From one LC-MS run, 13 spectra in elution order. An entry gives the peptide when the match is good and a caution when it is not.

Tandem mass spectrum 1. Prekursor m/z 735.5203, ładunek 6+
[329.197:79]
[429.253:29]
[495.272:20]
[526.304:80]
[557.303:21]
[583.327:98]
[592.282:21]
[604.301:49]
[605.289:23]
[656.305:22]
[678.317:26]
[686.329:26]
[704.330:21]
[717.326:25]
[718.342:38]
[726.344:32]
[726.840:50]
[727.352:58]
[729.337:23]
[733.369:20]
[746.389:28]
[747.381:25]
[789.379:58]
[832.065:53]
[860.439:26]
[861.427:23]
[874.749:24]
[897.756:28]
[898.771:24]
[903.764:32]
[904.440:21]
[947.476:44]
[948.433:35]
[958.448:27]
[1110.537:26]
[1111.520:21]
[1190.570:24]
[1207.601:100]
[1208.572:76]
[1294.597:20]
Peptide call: KQPHGGQQKPSYGSGYQSHQGQQQSYNQSPYSNYGPPQGK
Match probability: 0.90
Mods: none
Calculated monoisotopic mass: 4407.0078 Da
Mass error: +15.9 ppm
Annotated peaks: 1207.601 (y11+), 583.327 (y6+), 526.304 (y5+), 789.379 (b22+++), 832.065 (b23+++), 604.301 (y11++), 947.476 (y9+), 903.764 (b25+++), 429.253 (y4+), 746.389 (y7+), 958.448 (b18++), 1110.537 (y10+), 860.439 (y8+), 874.749 (b24+++), 1190.570 (y11-NH3+), 605.289 (int(PHGGQQ)), 861.427 (b8+), 1294.597 (y12+), 733.369 (b7+), 495.272 (b9++)

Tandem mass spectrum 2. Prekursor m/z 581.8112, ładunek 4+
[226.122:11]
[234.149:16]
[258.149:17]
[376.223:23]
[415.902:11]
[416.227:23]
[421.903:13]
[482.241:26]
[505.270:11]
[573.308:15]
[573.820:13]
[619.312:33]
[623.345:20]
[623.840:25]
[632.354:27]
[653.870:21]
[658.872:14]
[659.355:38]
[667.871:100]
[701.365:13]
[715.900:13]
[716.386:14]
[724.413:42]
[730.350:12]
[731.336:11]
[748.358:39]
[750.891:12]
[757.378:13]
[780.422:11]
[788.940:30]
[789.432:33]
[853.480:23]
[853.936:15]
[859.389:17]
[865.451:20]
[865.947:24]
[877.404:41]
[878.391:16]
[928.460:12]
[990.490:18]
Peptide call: KSEHLSVRPQTALEENETQK
Match probability: 0.90
Mods: none
Calculated monoisotopic mass: 2323.1768 Da
Mass error: +16.7 ppm
Annotated peaks: 667.871 (b12++), 724.413 (b13++), 877.404 (y7+), 748.358 (y6+), 659.355 (b12-NH3++), 619.312 (y5+), 788.940 (b14++), 632.354 (b11++), 482.241 (b4+), 623.840 (b11-NH3++), 865.947 (y15++ 13C), 376.223 (y3+), 623.345 (b11-H2O++), 865.451 (y15++), 990.490 (y8+), 859.389 (y7-H2O+), 258.149 (y2-NH3+), 573.308 (b10-NH3++), 658.872 (b12-H2O++), 715.900 (b13-NH3++), 421.903 (b11+++), 730.350 (y6-H2O+), 226.122 (int(PQ)), 731.336 (y6-NH3+), 780.422 (b14-NH3++), 505.270 (y4+)

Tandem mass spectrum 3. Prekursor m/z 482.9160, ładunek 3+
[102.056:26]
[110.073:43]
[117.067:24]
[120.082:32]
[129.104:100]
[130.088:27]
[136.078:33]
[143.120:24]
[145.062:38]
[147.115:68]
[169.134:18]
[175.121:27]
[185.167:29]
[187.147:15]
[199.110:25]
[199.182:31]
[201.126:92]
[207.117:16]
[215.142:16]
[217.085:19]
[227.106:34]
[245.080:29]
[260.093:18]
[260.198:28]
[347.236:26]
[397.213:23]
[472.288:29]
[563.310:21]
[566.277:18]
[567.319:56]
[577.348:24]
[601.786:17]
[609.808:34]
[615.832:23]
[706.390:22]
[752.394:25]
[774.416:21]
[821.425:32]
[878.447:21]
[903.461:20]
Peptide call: DISDIEGEKDGIR
Match probability: 0.90
Mods: none
Calculated monoisotopic mass: 1445.6998 Da
Mass error: +18.2 ppm
Annotated peaks: 201.126 (a2+), 609.808 (y11++), 175.121 (y1+), 102.056 (imm. E), 774.416 (y7+), 903.461 (y8+)

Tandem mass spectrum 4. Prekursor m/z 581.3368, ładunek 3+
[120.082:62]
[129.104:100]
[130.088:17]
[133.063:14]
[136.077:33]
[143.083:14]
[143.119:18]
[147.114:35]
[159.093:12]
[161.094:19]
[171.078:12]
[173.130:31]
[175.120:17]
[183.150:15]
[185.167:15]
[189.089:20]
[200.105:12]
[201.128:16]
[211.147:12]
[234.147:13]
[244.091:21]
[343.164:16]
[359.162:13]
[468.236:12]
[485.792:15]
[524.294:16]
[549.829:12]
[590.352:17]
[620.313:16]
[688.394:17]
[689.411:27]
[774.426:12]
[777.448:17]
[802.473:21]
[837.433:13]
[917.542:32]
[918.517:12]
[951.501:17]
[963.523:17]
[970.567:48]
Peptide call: STDQVIKPVNLEALSK
Match probability: 0.90
Mods: none
Calculated monoisotopic mass: 1740.9622 Da
Mass error: +15.1 ppm
Annotated peaks: 129.104 (y1-H2O+), 970.567 (y9+), 147.114 (y1+), 189.089 (b2+), 161.094 (a2+), 130.088 (y1-NH3+), 777.448 (y14++), 343.164 (int(DQV)), 201.128 (y4-NH3++), 485.792 (y9++), 234.147 (y2+), 549.829 (y10++), 171.078 (b2-H2O+)

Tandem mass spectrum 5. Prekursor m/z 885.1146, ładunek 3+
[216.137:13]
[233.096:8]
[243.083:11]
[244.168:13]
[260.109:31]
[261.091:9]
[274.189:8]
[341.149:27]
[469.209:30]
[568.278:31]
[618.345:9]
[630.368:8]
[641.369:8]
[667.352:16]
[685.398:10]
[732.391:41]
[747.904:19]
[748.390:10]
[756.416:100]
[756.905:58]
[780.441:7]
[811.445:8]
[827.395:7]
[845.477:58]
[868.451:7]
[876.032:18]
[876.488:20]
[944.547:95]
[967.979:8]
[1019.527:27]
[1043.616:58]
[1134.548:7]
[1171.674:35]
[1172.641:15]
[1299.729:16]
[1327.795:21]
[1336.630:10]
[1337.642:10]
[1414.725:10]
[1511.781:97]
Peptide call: EMITMLHYDLLHHPYEPSGNKK
Match probability: 0.60
Not ruled out: something else, probability 0.40
Annotated peaks: 1019.527 (y9+), 243.083 (b2-H2O+), 261.091 (b2+), 233.096 (a2+), 630.368 (y6+), 967.979 (y16++)

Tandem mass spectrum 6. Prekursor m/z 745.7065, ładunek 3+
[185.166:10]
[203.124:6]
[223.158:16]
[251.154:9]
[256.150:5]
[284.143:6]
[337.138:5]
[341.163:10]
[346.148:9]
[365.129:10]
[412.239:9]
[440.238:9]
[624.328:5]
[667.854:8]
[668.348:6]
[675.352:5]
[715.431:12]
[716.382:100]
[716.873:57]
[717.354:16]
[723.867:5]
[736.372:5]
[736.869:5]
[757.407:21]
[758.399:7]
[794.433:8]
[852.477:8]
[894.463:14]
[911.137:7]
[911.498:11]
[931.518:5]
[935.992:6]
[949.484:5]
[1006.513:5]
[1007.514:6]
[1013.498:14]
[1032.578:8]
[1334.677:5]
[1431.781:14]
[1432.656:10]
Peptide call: FGC[+57.0215]PWGVPPETIHPGNVQSR
Match probability: 0.90
Mods: carbamidomethylation on C3
Calculated monoisotopic mass: 2234.0691 Da
Mass error: +12.8 ppm
Annotated peaks: 716.382 (y13++), 757.407 (y7+), 894.463 (y8+), 341.163 (int(PWG)), 365.129 (b3+), 794.433 (y15++), 667.854 (y12++), 1007.514 (y18-NH3++), 935.992 (y17++), 675.352 (int(PPETIH)), 337.138 (a3+), 624.328 (y17+++), 1334.677 (y12+)

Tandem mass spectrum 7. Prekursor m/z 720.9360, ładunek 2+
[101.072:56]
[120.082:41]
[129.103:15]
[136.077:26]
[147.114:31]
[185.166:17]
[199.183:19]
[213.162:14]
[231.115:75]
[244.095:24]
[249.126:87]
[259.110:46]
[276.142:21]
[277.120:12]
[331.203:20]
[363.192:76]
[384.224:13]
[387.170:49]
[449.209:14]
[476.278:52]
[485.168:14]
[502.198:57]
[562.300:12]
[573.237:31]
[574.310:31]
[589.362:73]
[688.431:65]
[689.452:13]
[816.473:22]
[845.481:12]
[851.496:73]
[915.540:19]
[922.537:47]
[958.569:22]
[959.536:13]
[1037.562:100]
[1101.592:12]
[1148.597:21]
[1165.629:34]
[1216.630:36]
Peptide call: VVNAVLTQIDQIK
Match probability: 0.90
Mods: none
Calculated monoisotopic mass: 1439.8348 Da
Mass error: +15.7 ppm
Annotated peaks: 101.072 (imm. Q), 147.114 (y1+), 958.569 (y8+), 129.103 (y1-H2O+), 384.224 (b4+), 845.481 (y7+)

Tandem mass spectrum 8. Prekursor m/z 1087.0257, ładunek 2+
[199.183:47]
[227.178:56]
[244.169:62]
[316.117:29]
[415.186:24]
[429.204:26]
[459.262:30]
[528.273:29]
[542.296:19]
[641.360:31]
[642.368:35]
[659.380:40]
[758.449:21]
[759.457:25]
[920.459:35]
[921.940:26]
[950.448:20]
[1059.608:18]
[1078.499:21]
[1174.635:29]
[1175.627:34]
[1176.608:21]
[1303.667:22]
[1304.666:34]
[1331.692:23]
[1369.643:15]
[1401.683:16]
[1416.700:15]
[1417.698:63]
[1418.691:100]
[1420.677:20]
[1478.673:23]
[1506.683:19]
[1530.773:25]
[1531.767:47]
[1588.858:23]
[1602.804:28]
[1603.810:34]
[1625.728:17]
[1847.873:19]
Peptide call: C[+57.0215]LGPPAAHSLSEEMELEFR
Match probability: 0.60
Not ruled out: something else, probability 0.40
Annotated peaks: 921.940 (y16++), 1078.499 (parent-NH3++), 950.448 (y17++), 1506.683 (y12+), 1369.643 (y11+)

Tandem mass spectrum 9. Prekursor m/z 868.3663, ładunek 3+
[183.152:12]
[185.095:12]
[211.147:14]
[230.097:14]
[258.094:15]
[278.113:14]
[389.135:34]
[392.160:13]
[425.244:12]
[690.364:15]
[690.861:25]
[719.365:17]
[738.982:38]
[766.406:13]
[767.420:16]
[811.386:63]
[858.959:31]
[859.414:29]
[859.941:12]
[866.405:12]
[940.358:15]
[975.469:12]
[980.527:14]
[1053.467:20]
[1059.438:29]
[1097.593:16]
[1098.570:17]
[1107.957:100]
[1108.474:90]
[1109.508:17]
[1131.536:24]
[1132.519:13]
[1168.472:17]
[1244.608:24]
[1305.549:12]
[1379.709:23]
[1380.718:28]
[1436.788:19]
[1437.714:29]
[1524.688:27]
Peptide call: MPC[+57.0215]PPEC[+57.0215]PESLHDLMC[+57.0215]QC[+57.0215]WR
Match probability: 0.90
Mods: carbamidomethylation on C3, carbamidomethylation on C7, carbamidomethylation on C16 and carbamidomethylation on C18
Calculated monoisotopic mass: 2602.0354 Da
Mass error: +16.0 ppm
Annotated peaks: 1107.957 (y17++), 738.982 (y17+++), 389.135 (b3+), 1059.438 (y16++), 1168.472 (y8+), 940.358 (y6+), 1305.549 (y9+)

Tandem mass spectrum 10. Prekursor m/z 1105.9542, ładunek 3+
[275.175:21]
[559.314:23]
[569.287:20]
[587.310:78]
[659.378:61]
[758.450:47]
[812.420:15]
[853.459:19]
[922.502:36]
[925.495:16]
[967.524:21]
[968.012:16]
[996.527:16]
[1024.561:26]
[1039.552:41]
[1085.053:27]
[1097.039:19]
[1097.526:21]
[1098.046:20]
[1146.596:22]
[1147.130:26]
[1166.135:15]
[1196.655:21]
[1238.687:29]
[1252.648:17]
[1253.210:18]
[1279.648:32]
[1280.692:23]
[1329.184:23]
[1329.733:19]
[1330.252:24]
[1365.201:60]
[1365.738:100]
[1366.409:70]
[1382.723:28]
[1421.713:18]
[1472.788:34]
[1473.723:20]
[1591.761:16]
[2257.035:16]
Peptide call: KTDELPQLVTLPHPNLHGPEILDVPSTVQK
Match probability: 0.90
Mods: none
Calculated monoisotopic mass: 3314.7874 Da
Mass error: +16.1 ppm
Annotated peaks: 1365.738 (y13-NH3+), 587.310 (b5+), 659.378 (y6+), 758.450 (y7+), 1039.552 (y19++), 922.502 (y17++), 1472.788 (b13+), 1238.687 (b11+), 1024.561 (b9+), 275.175 (y2+), 967.524 (b17++), 569.287 (b5-H2O+), 925.495 (b8+), 812.420 (b7+)

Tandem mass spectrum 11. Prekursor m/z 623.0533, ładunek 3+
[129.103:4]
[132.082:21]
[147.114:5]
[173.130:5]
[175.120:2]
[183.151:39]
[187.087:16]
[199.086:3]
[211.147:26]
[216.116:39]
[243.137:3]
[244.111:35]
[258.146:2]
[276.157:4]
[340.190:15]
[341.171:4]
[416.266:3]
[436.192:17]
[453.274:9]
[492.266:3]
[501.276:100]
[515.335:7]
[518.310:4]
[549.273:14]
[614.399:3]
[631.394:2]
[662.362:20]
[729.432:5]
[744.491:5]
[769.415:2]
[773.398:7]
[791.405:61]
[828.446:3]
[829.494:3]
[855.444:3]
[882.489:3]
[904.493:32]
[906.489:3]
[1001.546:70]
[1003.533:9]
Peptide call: LIPHAVLPPTVDVVALGR
Match probability: 0.90
Mods: none
Calculated monoisotopic mass: 1866.1091 Da
Mass error: +15.5 ppm
Annotated peaks: 515.335 (y5+), 729.432 (y7+), 744.491 (b7+), 614.399 (y6+), 416.266 (y4+), 175.120 (y1+), 631.394 (b6+)
Apparently also in the isolation window: GWPLELIC[+57.0215]EK (2+, m/z 622.83): 147.114 (y1+), 244.111 (b2+), 276.157 (y2+), 436.192 (y3+), 549.273 (y4+), 662.362 (y5+), 791.405 (y6+), 904.493 (y7+), 1001.546 (y8+)

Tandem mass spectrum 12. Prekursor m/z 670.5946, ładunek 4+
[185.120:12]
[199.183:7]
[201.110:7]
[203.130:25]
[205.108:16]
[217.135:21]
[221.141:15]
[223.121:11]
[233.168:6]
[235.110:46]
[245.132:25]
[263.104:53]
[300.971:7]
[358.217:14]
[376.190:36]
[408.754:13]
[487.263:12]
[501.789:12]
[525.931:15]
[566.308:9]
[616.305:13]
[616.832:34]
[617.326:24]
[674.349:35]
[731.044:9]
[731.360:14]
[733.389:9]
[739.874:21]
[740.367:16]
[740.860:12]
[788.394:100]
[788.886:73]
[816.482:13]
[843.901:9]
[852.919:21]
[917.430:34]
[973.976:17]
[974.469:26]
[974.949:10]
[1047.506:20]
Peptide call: DFLLPFLEEPMDTEADLQFRPR
Match probability: 0.99
Mods: none
Calculated monoisotopic mass: 2678.3050 Da
Mass error: +16.5 ppm
Annotated peaks: 788.394 (y13++), 263.104 (b2+), 235.110 (a2+), 376.190 (b3+), 674.349 (y11++), 917.430 (y15++), 616.832 (y10++), 974.469 (y16++ 13C), 245.132 (int(PF)), 739.874 (y12++), 852.919 (y14++), 217.135 (int(PF-CO)), 1047.506 (y17++), 973.976 (y16++), 525.931 (y13+++), 731.360 (y12-NH3++), 358.217 (int(LPF)), 408.754 (y6++), 616.305 (int(PFLEE)), 816.482 (y6+), 487.263 (int(PFLE)), 501.789 (y8++), 843.901 (y14-H2O++), 566.308 (y9++), 733.389 (b6+)

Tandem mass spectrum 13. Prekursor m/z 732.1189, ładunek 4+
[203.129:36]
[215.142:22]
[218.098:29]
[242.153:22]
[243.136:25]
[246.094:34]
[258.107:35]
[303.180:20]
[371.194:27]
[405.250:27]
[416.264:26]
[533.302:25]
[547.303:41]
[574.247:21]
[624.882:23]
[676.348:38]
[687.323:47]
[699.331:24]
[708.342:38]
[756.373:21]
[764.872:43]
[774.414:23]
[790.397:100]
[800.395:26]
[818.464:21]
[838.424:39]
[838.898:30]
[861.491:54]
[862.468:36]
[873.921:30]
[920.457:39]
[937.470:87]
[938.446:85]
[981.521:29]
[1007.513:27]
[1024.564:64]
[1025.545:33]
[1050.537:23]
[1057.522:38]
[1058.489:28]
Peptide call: LEDNKEHSFEVSLFAELFNEMLQR
Match probability: 0.90
Mods: none
Calculated monoisotopic mass: 2924.4015 Da
Mass error: +15.4 ppm
Annotated peaks: 790.397 (y6+), 937.470 (y7+), 938.446 (b16++), 764.872 (b13++), 547.303 (y4+), 708.342 (b12++), 676.348 (y5+), 873.921 (b15++), 416.264 (y3+), 243.136 (b2+), 699.331 (b12-H2O++), 1050.537 (y8+), 215.142 (a2+), 756.373 (b13-NH3++), 303.180 (y2+)

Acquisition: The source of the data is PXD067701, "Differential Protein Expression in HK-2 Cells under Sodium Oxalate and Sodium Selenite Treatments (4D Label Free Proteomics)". Origin (species): Homo sapiens. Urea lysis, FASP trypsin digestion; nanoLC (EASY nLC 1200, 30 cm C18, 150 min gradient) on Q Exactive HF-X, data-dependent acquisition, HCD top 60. The sample: strain: HK-2; material: cells; treatment: sodium oxalate. The proteins underwent trypsin digestion. Fragmentation was done with HCD.